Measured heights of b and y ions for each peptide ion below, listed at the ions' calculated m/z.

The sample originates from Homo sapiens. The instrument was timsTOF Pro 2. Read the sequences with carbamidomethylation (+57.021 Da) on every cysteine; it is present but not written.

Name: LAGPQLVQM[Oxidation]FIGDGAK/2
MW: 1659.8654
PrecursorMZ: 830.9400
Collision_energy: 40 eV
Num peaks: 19
275.171 735 y3
339.203 207 b4
447.220 999 y5
467.261 434 b5
560.304 490 y6
580.345 434 b6
679.414 434 b7
707.372 490 y7
807.472 471 b8
854.408 565 y8
982.466 245 y9
1081.535 980 y10
1101.576 792 b10
1194.619 396 y11
1214.660 452 b11
1271.682 565 b12
1322.677 189 y12
1476.752 659 y14
1547.789 452 y15

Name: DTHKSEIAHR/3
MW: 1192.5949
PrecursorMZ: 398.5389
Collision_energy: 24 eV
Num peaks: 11
312.178 859 y2
349.659 549 b6^2
354.141 270 b3
383.215 999 y3
420.738 450 y7^2
482.236 140 b4
489.267 519 y8^2
496.299 779 y4
569.268 350 b5
625.342 430 y5
712.374 250 y6

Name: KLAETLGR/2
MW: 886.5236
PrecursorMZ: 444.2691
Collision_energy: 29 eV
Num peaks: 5
446.272 366 y4
575.315 492 y5
646.352 999 y6
656.398 352 b6
759.436 310 y7

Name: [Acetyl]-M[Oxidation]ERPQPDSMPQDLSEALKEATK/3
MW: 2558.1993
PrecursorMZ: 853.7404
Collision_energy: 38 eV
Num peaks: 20
319.096 261 b2
475.197 308 b3
500.214 420 b8^2
545.311 233 y10^2
576.335 318 y5
678.290 644 b11^2
689.419 476 y6
700.308 364 b5
715.380 401 y13^2
760.456 318 y7
792.345 252 b13^2
824.417 280 y15^2
912.388 467 b7
935.901 588 b16^2
999.420 308 b8
1089.615 233 y10
1130.460 999 b9
1204.642 486 y11
1429.753 205 y13
1470.599 261 b12

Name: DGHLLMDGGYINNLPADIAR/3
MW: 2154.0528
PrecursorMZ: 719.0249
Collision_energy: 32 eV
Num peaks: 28
310.115 487 b3
321.682 999 y6^2
359.240 421 y3
378.224 173 y7^2
423.199 289 b4
474.267 107 y4
530.232 438 b10^2
536.283 83 b5
545.304 479 y5
630.341 165 y11^2
642.357 818 y6
643.795 83 b12^2
667.323 256 b6
700.817 322 b13^2
755.441 793 y7
757.359 173 b14^2
782.350 371 b7
839.372 91 b8
841.404 198 b16^2
869.484 182 y8
896.393 190 b9
983.527 339 y9
1059.456 528 b10
1096.611 462 y10
1172.541 173 b11
1286.583 173 b12
1400.626 248 b13
1513.710 215 b14

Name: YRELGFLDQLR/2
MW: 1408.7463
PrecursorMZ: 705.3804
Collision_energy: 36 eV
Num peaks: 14
320.172 439 b2
416.262 999 y3
449.214 317 b3
531.289 382 y4
562.298 195 b4
644.373 89 y5
766.388 89 b6
848.462 138 y7
879.472 333 b7
961.547 81 y8
994.499 195 b8
1090.589 503 y9
1122.558 309 b9
1235.642 89 b10

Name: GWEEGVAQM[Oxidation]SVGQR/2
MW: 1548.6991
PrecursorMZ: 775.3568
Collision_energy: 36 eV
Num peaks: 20
244.108 352 b2
303.178 160 y2
360.199 948 y3
373.151 359 b3
459.267 500 y4
502.193 90 b4
546.299 621 y5
559.215 70 b5
658.283 999 b6
693.335 224 y6
729.320 577 b7
821.393 320 y7
857.379 218 b8
892.431 557 y8
991.499 461 y9
1048.520 634 y10
1177.563 128 y11
1190.515 77 b11
1247.536 166 b12
1306.606 250 y12

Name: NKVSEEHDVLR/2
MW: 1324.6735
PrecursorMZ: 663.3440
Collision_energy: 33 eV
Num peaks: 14
243.145 885 b2
342.214 842 b3
387.271 970 y3
429.246 157 b4
502.298 514 y4
558.288 528 b5
639.357 999 y5
687.331 285 b6
768.400 871 y6
897.442 414 y7
939.417 143 b8
984.474 842 y8
1038.485 143 b9
1083.543 400 y9

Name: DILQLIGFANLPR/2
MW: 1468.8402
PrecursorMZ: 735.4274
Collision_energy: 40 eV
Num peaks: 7
342.202 803 b3
470.261 268 b4
570.336 525 y5
717.404 443 y6
774.426 999 y7
887.510 113 y8
1000.594 443 y9